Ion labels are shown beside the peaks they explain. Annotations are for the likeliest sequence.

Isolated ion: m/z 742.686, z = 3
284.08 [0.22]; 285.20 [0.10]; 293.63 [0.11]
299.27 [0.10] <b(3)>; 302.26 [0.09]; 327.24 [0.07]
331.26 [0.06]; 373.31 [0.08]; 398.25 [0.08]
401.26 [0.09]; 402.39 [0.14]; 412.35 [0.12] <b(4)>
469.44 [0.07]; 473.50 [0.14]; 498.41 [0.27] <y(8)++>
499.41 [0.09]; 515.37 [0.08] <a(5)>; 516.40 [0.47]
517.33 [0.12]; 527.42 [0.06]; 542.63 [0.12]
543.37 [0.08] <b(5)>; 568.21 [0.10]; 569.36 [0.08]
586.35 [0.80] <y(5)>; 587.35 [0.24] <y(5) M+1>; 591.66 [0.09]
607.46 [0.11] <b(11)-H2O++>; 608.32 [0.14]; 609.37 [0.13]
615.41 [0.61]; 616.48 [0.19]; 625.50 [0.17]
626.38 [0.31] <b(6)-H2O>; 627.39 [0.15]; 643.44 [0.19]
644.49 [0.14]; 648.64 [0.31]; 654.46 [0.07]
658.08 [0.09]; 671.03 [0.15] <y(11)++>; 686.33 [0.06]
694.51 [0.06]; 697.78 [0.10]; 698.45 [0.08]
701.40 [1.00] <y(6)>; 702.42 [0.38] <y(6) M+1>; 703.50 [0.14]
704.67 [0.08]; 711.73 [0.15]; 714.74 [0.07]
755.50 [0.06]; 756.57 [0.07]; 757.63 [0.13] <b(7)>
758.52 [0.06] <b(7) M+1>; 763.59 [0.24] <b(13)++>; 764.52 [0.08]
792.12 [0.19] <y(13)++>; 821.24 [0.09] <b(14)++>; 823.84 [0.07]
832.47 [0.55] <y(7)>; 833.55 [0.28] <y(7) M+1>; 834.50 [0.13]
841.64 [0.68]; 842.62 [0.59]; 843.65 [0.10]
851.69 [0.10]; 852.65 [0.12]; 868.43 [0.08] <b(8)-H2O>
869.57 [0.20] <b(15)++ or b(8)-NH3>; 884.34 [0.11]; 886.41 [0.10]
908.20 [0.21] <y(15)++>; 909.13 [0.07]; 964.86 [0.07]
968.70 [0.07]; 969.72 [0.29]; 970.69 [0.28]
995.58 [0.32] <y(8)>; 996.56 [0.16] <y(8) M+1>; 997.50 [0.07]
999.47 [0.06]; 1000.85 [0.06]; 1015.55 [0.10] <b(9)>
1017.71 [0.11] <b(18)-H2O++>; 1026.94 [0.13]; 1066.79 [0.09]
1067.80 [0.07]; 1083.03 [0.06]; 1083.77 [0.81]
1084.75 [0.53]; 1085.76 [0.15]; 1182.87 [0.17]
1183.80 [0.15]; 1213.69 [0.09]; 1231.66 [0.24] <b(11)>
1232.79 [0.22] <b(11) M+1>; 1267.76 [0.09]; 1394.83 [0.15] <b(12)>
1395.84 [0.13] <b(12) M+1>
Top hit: LNAIMTLEESEYMDPNSLR
Confidence in the match: very strong, 99%
Modifications: none | Formula: C94H152N24O34S2 | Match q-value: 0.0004 | From protein: Alanine--tRNA ligase (alaS, Q601M2) | Protein positions: 635-653

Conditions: The study's record names Mesomycoplasma hyopneumoniae 232 and Mycoplasma feriruminatoris. Recorded for this sample: strain: 232; material: cells; medium: Hayflick medium without glucose with 0.5% sodium pyruvate; time: 48 h growth. The enzyme used for digestion was trypsin. Acquired on LTQ Orbitrap Velos with CID. Fragment tolerance: 0.5 m/z.